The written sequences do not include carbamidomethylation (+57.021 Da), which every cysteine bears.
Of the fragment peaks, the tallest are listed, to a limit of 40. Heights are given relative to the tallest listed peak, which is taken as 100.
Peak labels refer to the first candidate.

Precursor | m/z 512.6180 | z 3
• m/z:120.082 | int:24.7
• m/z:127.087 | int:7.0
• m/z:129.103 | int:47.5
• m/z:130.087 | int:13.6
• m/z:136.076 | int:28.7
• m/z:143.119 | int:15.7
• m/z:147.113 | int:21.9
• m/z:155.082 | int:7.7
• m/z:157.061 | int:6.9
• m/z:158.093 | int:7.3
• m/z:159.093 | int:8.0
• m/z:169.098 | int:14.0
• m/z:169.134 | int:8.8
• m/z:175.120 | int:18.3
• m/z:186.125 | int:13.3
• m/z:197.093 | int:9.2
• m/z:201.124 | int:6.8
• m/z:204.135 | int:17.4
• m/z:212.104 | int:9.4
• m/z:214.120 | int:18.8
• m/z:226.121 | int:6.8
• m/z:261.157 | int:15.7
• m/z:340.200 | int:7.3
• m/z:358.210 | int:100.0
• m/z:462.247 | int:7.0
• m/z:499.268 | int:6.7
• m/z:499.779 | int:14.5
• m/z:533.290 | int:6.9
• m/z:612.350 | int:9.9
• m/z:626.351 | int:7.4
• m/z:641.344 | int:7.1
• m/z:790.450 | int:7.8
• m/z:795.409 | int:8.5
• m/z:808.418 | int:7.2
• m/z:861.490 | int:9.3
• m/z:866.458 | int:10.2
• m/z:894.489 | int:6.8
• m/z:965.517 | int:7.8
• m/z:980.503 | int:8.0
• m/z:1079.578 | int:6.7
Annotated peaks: 147.113 = y(1); 204.135 = y(2); 261.157 = y(3); 358.210 = y(4); 790.450 = y(8); 861.490 = y(9); 499.779 = y(10)^2; 626.351 = y(13)^2; 214.120 = b(2); 1079.578 = b(11); 129.103 = y(1)-H2O; 130.087 = y(1)-NH3; 340.200 = y(4)-H2O; 197.093 = b(2)-NH3; 186.125 = a(2); 127.087 = internal GP-CO; 155.082 = internal GP; 212.104 = internal PGG; 226.121 = internal AGP; 136.076 = imm(Y)
Rank 1: VNAGPVHAYVAVPGGK
Confidence: firm, 99%
Calculated mass: 1534.8256 Da; Precursor mass error: +4.3 ppm; Matched intensity: 65%; Cleavages seen: 10 of 15; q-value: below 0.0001; Measured neutral mass: 1534.832 Da; Order not shown by the fragments: V1-N2, G4-V6, Y9-A11

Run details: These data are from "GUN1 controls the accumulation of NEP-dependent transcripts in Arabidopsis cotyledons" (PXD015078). The biological material was derived from Arabidopsis thaliana. Sample conditions: strain: Col-0; genotype: wild type; material: seedlings (cotyledons); treatment: none (no lincomycin); time: 6 days after sowing; extract: soluble protein fraction. The peptides result from digestion with trypsin. Measurements were performed with Q Exactive as the instrument.